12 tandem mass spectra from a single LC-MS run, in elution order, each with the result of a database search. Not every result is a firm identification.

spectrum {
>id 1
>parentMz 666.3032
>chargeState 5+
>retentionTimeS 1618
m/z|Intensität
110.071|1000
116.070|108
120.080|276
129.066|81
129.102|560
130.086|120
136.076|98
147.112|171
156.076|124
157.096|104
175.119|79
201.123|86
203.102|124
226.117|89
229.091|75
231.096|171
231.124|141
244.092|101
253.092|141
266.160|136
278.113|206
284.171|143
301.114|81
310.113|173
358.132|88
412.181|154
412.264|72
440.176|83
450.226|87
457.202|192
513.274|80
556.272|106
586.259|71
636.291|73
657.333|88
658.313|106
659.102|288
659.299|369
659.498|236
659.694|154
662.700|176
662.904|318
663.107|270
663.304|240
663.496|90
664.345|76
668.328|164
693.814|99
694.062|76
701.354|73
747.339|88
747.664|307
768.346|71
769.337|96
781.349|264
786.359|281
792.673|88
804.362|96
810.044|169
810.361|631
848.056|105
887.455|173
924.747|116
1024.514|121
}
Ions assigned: {"110.071": "imm. H", "120.080": "imm. F", "129.102": "a2", "130.086": "y1-NH3", "147.112": "y1", "157.096": "b2", "201.123": "int. VT", "203.102": "int. TE-CO", "229.091": "int. GGN", "231.096": "int. TE", "244.092": "int. NE", "253.092": "int. HD", "266.160": "y2-H2O", "284.171": "y2", "301.114": "int. GNE", "310.113": "int. GHD", "358.132": "int. GGNE", "412.264": "y3", "440.176": "b5-NH3", "457.202": "b5", "556.272": "b6", "662.700": "precursor-H2O^5", "662.904": "precursor-NH3^5", "663.107": "precursor-NH3^5 M+1", "663.304": "precursor-NH3^5 M+2", "664.345": "y5", "747.664": "y20+++", "768.346": "b8-H2O", "769.337": "b8-NH3", "781.349": "y21+++", "786.359": "b8", "810.361": "y22+++", "848.056": "y23+++", "924.747": "y25+++"}
Candidate: VGGNEVTELSTGSSGHDSSLFEDKN(+0.98)DHDKHK
How sure: 55%
Also possible: VGGNEVTELSTGSSGHDSSLFEDKNDHDKHK picked at isotope +1 (10%)
Either deamidation, or the instrument picked a heavier isotope.

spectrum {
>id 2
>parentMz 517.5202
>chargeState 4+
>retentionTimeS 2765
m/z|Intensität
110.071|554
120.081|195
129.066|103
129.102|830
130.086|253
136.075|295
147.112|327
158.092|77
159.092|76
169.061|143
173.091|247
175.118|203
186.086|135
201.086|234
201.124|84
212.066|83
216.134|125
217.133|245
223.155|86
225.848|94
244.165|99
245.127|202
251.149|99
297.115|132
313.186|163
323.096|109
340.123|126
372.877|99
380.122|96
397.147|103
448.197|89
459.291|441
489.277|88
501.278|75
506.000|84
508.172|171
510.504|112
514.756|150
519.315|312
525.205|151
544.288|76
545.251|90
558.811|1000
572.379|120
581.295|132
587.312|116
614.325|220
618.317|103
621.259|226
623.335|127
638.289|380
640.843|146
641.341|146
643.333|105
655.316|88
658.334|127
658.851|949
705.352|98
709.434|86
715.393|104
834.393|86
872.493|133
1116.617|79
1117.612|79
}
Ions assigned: {"110.071": "imm. H", "120.081": "imm. F", "129.102": "y1-H2O", "130.086": "y1-NH3", "136.075": "imm. Y", "147.112": "y1", "158.092": "int. QG-CO", "173.091": "int. AE-CO", "186.086": "int. QG", "201.086": "int. AE", "212.066": "b2", "216.134": "int. SK", "217.133": "int. PF-CO", "223.155": "int. HL-CO", "245.127": "int. PF", "251.149": "int. HL", "313.186": "int. PSK", "323.096": "b3-NH3", "340.123": "b3", "372.877": "y9+++", "380.122": "b4-NH3", "397.147": "b4", "448.197": "int. FYH", "459.291": "y4", "501.278": "y8-H2O++", "508.172": "b5-NH3", "525.205": "b5", "545.251": "int. PFYH", "558.811": "y9++", "572.379": "y5", "614.325": "y10-H2O++", "621.259": "b6-NH3", "623.335": "y10++", "638.289": "b6", "658.334": "int. PFYHL", "658.851": "y11++", "709.434": "y6", "715.393": "y12++", "872.493": "y7", "1116.617": "y9", "1117.612": "y9 M+1"}
Candidate: N(-17.03)NQGQLIAEPFYHLPSKK
How sure: 30%
Also possible: NN(-17.03)QGQLIAEPFYHLPSKK (30%); NNQ(-17.03)GQLIAEPFYHLPSKK (10%)
The site of the modification is ambiguous.

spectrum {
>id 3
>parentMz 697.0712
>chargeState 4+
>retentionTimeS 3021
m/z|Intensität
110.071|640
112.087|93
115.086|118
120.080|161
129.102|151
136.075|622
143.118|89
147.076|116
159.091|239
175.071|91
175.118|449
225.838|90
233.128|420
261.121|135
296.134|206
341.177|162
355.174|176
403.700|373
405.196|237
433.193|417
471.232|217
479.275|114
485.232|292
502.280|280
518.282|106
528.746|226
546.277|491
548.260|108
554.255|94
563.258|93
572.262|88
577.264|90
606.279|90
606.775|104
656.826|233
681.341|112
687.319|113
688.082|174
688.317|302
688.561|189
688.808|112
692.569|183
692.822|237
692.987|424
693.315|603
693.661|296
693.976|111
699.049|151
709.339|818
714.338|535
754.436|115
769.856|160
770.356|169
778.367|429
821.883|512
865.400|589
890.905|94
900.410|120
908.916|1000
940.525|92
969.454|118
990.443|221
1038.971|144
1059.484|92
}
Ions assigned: {"110.071": "imm. H", "112.087": "imm. R-NH3", "136.075": "imm. Y", "147.076": "int. SS-CO", "159.091": "imm. W", "175.071": "int. SS", "175.118": "y1", "233.128": "int. YP-CO", "261.121": "int. YP", "296.134": "b3", "355.174": "b6++", "403.700": "b7++", "405.196": "a4", "433.193": "b4", "479.275": "y7++", "485.232": "b8++", "502.280": "y4", "518.282": "a5", "528.746": "b9++", "546.277": "b5", "548.260": "y13+++", "563.258": "b10-H2O++", "572.262": "b10++", "577.264": "y14+++", "606.279": "y15+++", "606.775": "b11-H2O++", "656.826": "y10++", "681.341": "a6", "692.569": "precursor-H2O++++", "692.822": "precursor-NH3++++", "692.987": "y17+++", "693.315": "y17+++ M+1", "709.339": "b6", "714.338": "y11++", "754.436": "y6-NH3", "769.856": "y12-NH3++", "770.356": "y12-NH3++ M+1", "778.367": "y12++", "821.883": "y13++", "865.400": "y14++", "900.410": "y15-NH3++", "908.916": "y15++", "969.454": "b8", "990.443": "y16++", "1038.971": "y17++"}
Candidate: ASHHIYPYSSSQDD(-18.01)EEWLRPVMR
How sure: 45%
Also possible: ASHHIYPYSSSQDDEE(-18.01)WLRPVMR (20%); ASHHIYPYSSSQDDE(-18.01)EWLRPVMR (20%)
The site of the modification is ambiguous.

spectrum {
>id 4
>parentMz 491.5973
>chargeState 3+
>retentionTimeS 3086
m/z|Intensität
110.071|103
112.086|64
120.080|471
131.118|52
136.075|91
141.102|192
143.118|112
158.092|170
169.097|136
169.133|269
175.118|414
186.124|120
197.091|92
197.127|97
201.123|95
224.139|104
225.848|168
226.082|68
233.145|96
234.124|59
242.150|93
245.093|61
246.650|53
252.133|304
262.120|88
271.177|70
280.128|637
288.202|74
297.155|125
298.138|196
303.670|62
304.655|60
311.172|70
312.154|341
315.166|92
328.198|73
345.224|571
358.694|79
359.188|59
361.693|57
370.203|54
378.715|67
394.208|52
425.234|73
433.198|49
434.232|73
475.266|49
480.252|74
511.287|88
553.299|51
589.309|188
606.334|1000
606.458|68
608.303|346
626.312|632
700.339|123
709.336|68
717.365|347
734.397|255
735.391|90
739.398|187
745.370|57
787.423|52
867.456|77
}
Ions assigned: {"112.086": "imm. R-NH3", "120.080": "imm. F", "158.092": "y1-NH3", "169.133": "int. PV-CO", "175.118": "y1", "197.127": "int. PV", "234.124": "int. NF-CO", "242.150": "int. LQ", "246.650": "y4++", "262.120": "int. NF", "271.177": "y2-NH3", "288.202": "y2", "297.155": "b2-H2O", "298.138": "b2-NH3", "303.670": "y5++", "304.655": "b5-H2O++", "312.154": "int. PVD", "315.166": "b2", "328.198": "y3-NH3", "345.224": "y3", "359.188": "y6-NH3++", "361.693": "b6-NH3++", "370.203": "b6++", "394.208": "b3-H2O", "434.232": "b7++", "475.266": "y4-NH3", "511.287": "b4", "553.299": "int. PVDLQ", "589.309": "y5-NH3", "606.334": "y5", "608.303": "b5-H2O", "626.312": "b5", "717.365": "y6-NH3", "734.397": "y6", "739.398": "b6", "867.456": "b7"}
Candidate: (+57.02)-EKPVDLQNFGLR
How sure: 50%
Also possible: EK(+57.02)PVDLQNFGLR (15%)
The site of the modification is ambiguous.

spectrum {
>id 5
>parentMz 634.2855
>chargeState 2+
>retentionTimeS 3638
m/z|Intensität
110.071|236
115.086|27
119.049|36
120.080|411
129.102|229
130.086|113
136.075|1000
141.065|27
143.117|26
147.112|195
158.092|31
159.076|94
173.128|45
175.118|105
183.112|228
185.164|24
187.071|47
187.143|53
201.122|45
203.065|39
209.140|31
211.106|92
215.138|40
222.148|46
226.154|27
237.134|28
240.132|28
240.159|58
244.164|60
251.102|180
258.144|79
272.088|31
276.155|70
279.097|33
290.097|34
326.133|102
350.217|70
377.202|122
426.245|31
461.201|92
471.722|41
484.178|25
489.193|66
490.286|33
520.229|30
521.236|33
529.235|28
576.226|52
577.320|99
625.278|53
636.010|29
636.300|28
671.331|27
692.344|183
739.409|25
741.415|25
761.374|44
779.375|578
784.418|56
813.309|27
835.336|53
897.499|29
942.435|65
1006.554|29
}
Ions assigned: {"129.102": "y1-H2O", "130.086": "y1-NH3", "136.075": "imm. Y", "147.112": "y1", "173.128": "int. SL-CO", "183.112": "a2", "187.143": "int. LT-CO", "201.122": "int. SL", "203.065": "int. SD", "211.106": "b2", "215.138": "int. LT", "251.102": "int. YS", "258.144": "y2-H2O", "272.088": "int. SDS-H2O", "276.155": "y2", "279.097": "int. DY", "290.097": "int. SDS", "326.133": "b3", "377.202": "y3", "461.201": "a4", "471.722": "y8++", "489.193": "b4", "490.286": "y4", "520.229": "y9-H2O++", "529.235": "y9++", "576.226": "b5", "577.320": "y5", "625.278": "precursor-H2O++", "692.344": "y6", "779.375": "y7", "942.435": "y8"}
Candidate: (-18.01)-EVDYSDSLTEK
How sure: 75%

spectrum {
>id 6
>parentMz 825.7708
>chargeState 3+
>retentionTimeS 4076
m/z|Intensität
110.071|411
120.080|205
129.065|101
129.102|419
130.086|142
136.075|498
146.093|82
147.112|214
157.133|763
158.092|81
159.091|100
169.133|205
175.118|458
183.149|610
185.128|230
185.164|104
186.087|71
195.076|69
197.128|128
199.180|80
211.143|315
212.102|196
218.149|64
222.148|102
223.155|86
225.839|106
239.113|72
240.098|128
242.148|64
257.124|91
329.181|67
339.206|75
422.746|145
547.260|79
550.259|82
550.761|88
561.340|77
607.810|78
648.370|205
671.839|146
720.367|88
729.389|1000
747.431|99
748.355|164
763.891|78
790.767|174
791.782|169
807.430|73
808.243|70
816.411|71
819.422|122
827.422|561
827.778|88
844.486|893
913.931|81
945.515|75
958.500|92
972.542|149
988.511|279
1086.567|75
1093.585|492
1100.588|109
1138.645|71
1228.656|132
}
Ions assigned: {"129.065": "b1", "136.075": "imm. Y", "158.092": "y1-NH3", "175.118": "y1", "242.148": "b2", "339.206": "b3", "422.746": "y8++", "561.340": "y5", "648.370": "y6", "747.431": "y7", "844.486": "y8", "972.542": "y9", "1100.588": "y10", "1228.656": "y11"}
Candidate: (+57.02)-AIPLPIQMYYQQQPVSTSVVR
How sure: 65%
Also possible: AIPLPIQM(+57.02)YYQQQPVSTSVVR (10%)
The site of the modification is ambiguous.

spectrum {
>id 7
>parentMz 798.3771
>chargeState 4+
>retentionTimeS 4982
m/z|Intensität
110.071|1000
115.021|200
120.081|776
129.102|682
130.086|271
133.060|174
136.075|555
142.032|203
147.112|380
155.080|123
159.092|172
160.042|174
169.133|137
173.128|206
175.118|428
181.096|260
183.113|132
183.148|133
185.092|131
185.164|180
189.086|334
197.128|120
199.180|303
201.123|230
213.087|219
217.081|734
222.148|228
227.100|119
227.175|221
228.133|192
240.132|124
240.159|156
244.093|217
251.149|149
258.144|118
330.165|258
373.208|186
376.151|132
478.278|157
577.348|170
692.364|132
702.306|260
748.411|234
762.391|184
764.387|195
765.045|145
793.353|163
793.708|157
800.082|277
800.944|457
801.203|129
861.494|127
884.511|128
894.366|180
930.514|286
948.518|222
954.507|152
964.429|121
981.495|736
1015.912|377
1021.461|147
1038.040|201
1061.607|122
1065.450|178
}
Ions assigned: {"110.071": "imm. H", "120.081": "imm. F", "129.102": "y1-H2O", "130.086": "y1-NH3", "147.112": "y1", "159.092": "imm. W", "228.133": "b2", "258.144": "y2-H2O", "373.208": "y3", "478.278": "b4", "577.348": "b5", "748.411": "b7", "861.494": "b8", "894.366": "y14++", "930.514": "b9-H2O", "948.518": "b9", "1015.912": "y16++", "1061.607": "b10", "1065.450": "y17++"}
Candidate: LNIHVGNISLVDQFEW(+31.99)DMSEKENSPEK
How sure: 20%
Also possible: LNIHVGNISLVDQFEWDM(+31.99)SEKENSPEK (20%)
The site of the modification is ambiguous.

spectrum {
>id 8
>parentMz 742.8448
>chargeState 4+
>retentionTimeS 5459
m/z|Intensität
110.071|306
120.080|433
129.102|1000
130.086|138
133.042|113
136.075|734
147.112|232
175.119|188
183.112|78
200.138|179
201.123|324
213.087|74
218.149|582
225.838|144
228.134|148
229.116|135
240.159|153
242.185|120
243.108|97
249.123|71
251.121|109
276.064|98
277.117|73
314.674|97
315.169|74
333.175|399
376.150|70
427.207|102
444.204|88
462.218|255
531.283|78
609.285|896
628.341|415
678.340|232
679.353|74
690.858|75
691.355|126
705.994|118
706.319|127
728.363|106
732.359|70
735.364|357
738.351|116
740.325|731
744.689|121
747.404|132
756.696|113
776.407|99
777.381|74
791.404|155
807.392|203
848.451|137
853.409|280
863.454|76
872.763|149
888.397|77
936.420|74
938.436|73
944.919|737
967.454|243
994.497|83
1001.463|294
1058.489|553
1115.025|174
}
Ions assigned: {"110.071": "imm. H", "120.080": "imm. F", "129.102": "y1-H2O", "130.086": "y1-NH3", "133.042": "imm. C(cam)", "136.075": "imm. Y", "147.112": "y1", "200.138": "y2-H2O", "201.123": "y2-NH3", "218.149": "y2", "228.134": "int. LN", "229.116": "int. LD", "242.185": "b2", "243.108": "int. NQ", "249.123": "int. FE-CO", "276.064": "int. C(+57.02)D", "277.117": "int. FE", "333.175": "y3", "427.207": "y7++", "444.204": "y4-H2O", "462.218": "y4", "609.285": "y5", "705.994": "b17+++", "740.325": "y6", "807.392": "b13++", "853.409": "y7", "944.919": "b15++", "967.454": "y8", "1001.463": "b16++", "1058.489": "b17++", "1115.025": "b18++"}
Candidate: LKNQEYETLDHLEC(+57.02)DLNLMFEN(+0.98)AK
How sure: 99%

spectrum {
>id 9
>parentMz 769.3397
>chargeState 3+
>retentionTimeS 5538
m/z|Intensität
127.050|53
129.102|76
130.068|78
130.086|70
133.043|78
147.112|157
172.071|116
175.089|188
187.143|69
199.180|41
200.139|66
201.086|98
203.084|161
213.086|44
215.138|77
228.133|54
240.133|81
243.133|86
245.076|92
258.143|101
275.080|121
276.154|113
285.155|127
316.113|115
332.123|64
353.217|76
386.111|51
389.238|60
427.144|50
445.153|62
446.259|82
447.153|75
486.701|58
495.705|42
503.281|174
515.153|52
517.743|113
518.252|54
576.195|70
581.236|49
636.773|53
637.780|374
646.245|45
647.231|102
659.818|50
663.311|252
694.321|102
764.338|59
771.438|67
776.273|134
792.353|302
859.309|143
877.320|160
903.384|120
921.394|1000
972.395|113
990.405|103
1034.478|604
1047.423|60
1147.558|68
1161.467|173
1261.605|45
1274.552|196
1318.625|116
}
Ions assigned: {"129.102": "y1-H2O", "130.068": "y2-NH3++", "130.086": "y1-NH3", "133.043": "imm. C(cam)", "147.112": "y1", "172.071": "int. GN", "187.143": "int. TI-CO", "200.139": "int. NL-CO", "201.086": "int. AE", "215.138": "int. TI", "228.133": "int. NL", "243.133": "int. IE", "258.143": "y2-H2O", "275.080": "int. C(+57.02)GG", "276.154": "y2", "285.155": "int. IGN", "389.238": "y3", "427.144": "int. AED(-18.01)E", "446.259": "y4", "503.281": "y5", "517.743": "y9++", "659.818": "y12++", "663.311": "y6", "792.353": "y7", "903.384": "y8-H2O", "921.394": "y8", "1034.478": "y9", "1147.558": "y10", "1261.605": "y11", "1318.625": "y12"}
Candidate: M(+15.99)AED(-18.01)EAETIGNLIEEC(+57.02)GGLEK
How sure: 30%
Also possible: M(+15.99)AEDEAET(-18.01)IGNLIEEC(+57.02)GGLEK (25%); M(+15.99)AEDEAE(-18.01)TIGNLIEEC(+57.02)GGLEK (10%); M(+15.99)AE(-18.01)DEAETIGNLIEEC(+57.02)GGLEK (10%)
The site of the modification is ambiguous.

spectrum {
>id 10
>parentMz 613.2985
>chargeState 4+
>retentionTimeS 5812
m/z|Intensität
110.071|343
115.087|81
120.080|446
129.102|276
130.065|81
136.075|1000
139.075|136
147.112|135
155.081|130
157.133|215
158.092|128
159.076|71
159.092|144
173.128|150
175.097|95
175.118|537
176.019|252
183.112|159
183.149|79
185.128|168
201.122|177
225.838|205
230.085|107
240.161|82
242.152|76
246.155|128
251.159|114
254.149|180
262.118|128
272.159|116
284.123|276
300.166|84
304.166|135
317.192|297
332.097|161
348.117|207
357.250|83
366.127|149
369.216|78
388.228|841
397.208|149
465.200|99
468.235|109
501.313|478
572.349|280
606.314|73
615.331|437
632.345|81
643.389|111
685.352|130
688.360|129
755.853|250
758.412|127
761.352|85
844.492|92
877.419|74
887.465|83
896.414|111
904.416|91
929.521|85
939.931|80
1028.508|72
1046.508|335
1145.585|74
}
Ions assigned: {"136.075": "imm. Y", "157.133": "int. AI-CO", "158.092": "y1-NH3", "159.076": "int. SA", "173.128": "a2", "175.118": "y1", "183.112": "b2-H2O", "185.128": "int. AI", "201.122": "b2", "246.155": "y2", "251.159": "y5++", "254.149": "b3-H2O", "272.159": "b3", "300.166": "y3-NH3", "317.192": "y3", "388.228": "y4", "501.313": "y5", "572.349": "y6", "643.389": "y7", "688.360": "b7", "758.412": "y8"}
Candidate: LSAITMALQYGS(-18.01)ESEEDAALAAAR
How sure: 25%
Also possible: LSAITMALQYGSES(-18.01)EEDAALAAAR (25%); LSAITMALQYGSE(-18.01)SEEDAALAAAR (15%); LSAITMALQYGSESE(-18.01)EDAALAAAR (15%)
The site of the modification is ambiguous.

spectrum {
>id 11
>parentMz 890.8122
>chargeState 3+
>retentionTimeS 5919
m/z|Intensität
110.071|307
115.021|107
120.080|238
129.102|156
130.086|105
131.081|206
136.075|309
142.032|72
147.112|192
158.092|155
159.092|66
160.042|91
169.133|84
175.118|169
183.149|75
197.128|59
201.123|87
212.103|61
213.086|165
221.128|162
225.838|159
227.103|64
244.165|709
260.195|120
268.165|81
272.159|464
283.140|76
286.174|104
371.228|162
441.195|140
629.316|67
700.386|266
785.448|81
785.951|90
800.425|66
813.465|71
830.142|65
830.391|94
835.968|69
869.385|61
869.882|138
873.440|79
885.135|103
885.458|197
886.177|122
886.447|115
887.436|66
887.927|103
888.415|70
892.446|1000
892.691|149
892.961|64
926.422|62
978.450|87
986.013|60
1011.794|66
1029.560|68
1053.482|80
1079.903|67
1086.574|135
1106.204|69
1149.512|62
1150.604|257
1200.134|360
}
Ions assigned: {"129.102": "y1-H2O", "130.086": "y1-NH3", "131.081": "a1", "136.075": "imm. Y", "147.112": "y1", "212.103": "int. PN", "213.086": "int. PD", "244.165": "a2", "260.195": "y2", "272.159": "b2", "371.228": "b3", "441.195": "int. PDID", "629.316": "b10++", "700.386": "y6", "785.448": "y13++", "785.951": "y13++ M+1", "800.425": "y20+++", "813.465": "y7", "835.968": "y14++", "869.385": "b7-H2O", "885.135": "precursor-NH3+++", "986.013": "b16++", "1029.560": "y17++", "1086.574": "y18++", "1150.604": "y19++", "1200.134": "y20++"}
Candidate: (+57.02)-TLVQNNC(+57.02)LTRPNIYLIPDIDLK
How sure: 60%

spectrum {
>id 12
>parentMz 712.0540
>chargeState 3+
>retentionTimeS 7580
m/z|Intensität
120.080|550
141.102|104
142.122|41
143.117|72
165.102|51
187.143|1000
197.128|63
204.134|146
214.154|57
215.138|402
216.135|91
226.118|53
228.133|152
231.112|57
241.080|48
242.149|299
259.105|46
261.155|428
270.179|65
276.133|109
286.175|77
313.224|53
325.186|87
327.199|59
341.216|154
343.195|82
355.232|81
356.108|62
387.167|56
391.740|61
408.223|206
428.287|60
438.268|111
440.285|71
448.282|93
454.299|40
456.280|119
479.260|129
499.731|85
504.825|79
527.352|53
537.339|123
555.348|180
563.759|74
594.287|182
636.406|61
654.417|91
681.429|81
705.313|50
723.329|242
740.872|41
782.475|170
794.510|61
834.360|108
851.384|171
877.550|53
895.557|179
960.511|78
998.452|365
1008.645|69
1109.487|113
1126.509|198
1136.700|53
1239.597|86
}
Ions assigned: none made
Candidate: not identified

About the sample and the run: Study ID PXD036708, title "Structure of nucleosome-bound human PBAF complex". The analysed material came from Homo sapiens. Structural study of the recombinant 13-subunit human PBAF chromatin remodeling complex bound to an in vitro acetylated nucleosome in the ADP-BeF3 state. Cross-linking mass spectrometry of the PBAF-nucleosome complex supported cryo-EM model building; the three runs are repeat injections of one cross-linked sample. Sample details: strain: Expi293F; material: purified recombinant PBAF complex bound to acetylated nucleosome; treatment: DSS cross-linking with ADP-BeF3. For digestion, trypsin was used. The instrument was Q Exactive, and the fragmentation method was HCD.